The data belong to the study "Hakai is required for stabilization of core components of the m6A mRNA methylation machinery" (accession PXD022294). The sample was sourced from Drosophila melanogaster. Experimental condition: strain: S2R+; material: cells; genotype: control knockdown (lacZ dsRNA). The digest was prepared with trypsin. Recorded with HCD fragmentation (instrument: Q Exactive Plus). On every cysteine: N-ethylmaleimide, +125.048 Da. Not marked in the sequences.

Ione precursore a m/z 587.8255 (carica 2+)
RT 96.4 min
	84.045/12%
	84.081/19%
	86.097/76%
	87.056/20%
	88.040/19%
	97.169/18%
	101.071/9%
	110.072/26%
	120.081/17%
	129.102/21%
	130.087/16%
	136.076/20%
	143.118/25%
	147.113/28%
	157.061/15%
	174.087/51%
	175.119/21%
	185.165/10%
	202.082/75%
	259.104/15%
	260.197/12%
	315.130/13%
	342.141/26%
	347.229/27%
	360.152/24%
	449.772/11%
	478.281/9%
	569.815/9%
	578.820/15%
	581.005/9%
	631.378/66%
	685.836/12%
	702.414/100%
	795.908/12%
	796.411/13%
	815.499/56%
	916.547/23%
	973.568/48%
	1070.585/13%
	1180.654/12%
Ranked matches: {"NSGTLAGNISIK": "99%"}
Modified residues: none
Molecular formula: C49H87N15O18
Theoretical neutral mass: 1173.6354 Da
Precursor mass error: +0.9 ppm
Intensity explained: 72%
Bond coverage: 8 of 11
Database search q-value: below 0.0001
Neutral mass: 1173.636 Da
Identified fragments:
* 84.081 = imm K-NH3
* 86.097 = imm L/I
* 87.056 = a1
* 129.102 = y1-H2O
* 130.087 = y1-NH3
* 147.113 = y1
* 174.087 = a2
* 202.082 = b2
* 259.104 = b3
* 260.197 = y2
* 342.141 = b4-H2O
* 347.229 = y3
* 360.152 = b4
* 449.772 = y9-H2O²⁺
* 478.281 = y10-H2O²⁺
* 578.820 = prec-H2O²⁺
* 631.378 = y6
* 702.414 = y7
* 815.499 = y8
* 916.547 = y9
* 973.568 = y10